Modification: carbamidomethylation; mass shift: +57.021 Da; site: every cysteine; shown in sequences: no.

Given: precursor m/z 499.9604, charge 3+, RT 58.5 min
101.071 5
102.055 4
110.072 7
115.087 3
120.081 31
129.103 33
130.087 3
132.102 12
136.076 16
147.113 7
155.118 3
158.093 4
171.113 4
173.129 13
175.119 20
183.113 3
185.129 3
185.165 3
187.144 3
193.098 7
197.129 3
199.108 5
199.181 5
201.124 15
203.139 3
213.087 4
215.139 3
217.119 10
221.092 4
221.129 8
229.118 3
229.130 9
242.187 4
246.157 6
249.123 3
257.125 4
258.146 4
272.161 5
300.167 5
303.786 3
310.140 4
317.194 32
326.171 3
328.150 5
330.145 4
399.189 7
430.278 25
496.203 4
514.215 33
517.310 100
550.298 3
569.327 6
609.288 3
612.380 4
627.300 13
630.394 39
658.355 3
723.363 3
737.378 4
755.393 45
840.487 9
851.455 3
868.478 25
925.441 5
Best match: KLPTEADILSLAAR
Confidence in the match: 99%
PTMs: none
Theoretical neutral mass: 1496.8562 Da
Precursor mass error: +2.1 ppm
Backbone bonds with an ion: 9 of 13
From protein: Interleukin enhancer-binding factor 2 homolog (LOC116308318, A0A6P8J4K0)
Neutral mass: 1496.859 Da
Residues the ladder does not order: K1-L2, P3-E5, A6-D7
Fragment assignments:
101.071 5 ?
102.055 4 Imm-E
110.072 7 ?
115.087 3 ?
120.081 31 ?
129.103 33 ?
130.087 3 ?
132.102 12 ?
136.076 16 ?
147.113 7 ?
155.118 3 ?
158.093 4 y1-NH3
171.113 4 internal-PT-CO
173.129 13 internal-LS-CO
175.119 20 y1
183.113 3 internal-LS-H2O
185.129 3 internal-LA
185.165 3 ?
187.144 3 ?
193.098 7 ?
197.129 3 ?
199.108 5 internal-PT
199.181 5 ?
201.124 15 internal-LS
203.139 3 ?
213.087 4 ?
215.139 3 ?
217.119 10 ?
221.092 4 ?
221.129 8 ?
229.118 3 internal-DI
229.130 9 y2-NH3
242.187 4 b2
246.157 6 y2
249.123 3 ?
257.125 4 ?
258.146 4 ?
272.161 5 internal-SLA
300.167 5 y3-NH3
303.786 3 ?
310.140 4 internal-PTE-H2O
317.194 32 y3
326.171 3 ?
328.150 5 internal-PTE
330.145 4 ?
399.189 7 internal-PTEA
430.278 25 y4
496.203 4 ?
514.215 33 internal-PTEAD
517.310 100 y5
550.298 3 ?
569.327 6 b5
609.288 3 ?
612.380 4 y6-H2O
627.300 13 internal-PTEADI
630.394 39 y6
658.355 3 ?
723.363 3 ?
737.378 4 b7-H2O
755.393 45 b7
840.487 9 y8-H2O
851.455 3 b8-NH3
868.478 25 b8
925.441 5 ?

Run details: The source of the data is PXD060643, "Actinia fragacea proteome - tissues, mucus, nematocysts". Derived from Actinia fragacea. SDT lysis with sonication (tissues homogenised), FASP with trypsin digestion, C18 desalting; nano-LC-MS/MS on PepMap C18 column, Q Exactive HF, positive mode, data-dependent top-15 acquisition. The sample: extract: SDT buffer protein extract, trypsin digest. Proteolysis: trypsin. Setup: Q Exactive HF, HCD.